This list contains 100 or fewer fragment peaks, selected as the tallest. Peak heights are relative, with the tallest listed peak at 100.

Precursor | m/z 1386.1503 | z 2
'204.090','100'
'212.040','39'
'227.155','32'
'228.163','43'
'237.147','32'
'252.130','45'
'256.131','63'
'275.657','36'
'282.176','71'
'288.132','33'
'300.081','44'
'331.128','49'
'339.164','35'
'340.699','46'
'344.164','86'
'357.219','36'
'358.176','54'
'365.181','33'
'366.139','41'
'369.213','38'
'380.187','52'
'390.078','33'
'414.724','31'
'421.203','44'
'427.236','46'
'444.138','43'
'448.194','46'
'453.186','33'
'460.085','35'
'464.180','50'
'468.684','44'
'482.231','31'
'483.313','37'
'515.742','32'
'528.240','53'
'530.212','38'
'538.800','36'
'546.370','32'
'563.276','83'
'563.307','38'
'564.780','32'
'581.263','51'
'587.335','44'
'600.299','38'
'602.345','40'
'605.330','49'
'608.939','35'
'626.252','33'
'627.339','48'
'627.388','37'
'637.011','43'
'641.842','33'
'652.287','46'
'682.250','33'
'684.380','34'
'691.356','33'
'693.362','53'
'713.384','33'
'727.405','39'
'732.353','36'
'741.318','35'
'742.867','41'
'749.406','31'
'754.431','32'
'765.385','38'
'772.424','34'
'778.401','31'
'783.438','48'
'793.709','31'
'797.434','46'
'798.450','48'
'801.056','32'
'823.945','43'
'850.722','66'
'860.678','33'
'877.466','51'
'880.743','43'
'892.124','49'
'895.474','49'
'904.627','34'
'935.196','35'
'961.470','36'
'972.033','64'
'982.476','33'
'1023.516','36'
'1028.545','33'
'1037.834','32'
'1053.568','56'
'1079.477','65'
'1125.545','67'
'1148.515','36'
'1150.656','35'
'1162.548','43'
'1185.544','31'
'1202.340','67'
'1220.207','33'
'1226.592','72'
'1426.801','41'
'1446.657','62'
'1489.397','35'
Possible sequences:
1) TVGVPNDVLYNEVYEGPTLTEFEDA (prob. 60%)
Neutral mass: 2770.286 Da
Fragment annotation:
m/z 357.219: b4
m/z 765.385: b8-NH3
m/z 877.466: b9-H2O
m/z 895.474: b9
m/z 1079.477: y10

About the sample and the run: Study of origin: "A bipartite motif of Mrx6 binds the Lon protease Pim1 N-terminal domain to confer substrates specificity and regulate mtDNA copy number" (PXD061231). Sample from Saccharomyces cerevisiae. Conditions of this sample: material: mitochondria. Proteins were proteolysed with trypsin. Instrument = impact II. These are deconvoluted peaks, so an ion of higher charge, the precursor included, can appear at its 1+ m/z.